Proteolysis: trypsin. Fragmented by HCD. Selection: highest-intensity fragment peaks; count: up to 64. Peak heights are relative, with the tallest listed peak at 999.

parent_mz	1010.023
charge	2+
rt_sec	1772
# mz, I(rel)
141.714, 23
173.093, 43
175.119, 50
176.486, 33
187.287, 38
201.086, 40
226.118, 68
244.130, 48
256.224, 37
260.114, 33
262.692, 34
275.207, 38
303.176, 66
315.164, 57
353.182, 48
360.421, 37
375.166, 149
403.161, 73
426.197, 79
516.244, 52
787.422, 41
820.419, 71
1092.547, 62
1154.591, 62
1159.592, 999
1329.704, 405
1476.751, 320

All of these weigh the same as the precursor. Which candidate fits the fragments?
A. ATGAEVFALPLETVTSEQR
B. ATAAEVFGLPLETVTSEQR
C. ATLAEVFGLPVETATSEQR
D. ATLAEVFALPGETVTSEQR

B

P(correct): 99%
Peaks accounted for:
b2	173.093
y1	175.119
int. AE	201.086
b3-H2O	226.118
b3	244.130
y2	303.176
b4	315.164
b5-H2O	426.197
y7	820.419
y10	1159.592
y12	1329.704
y13	1476.751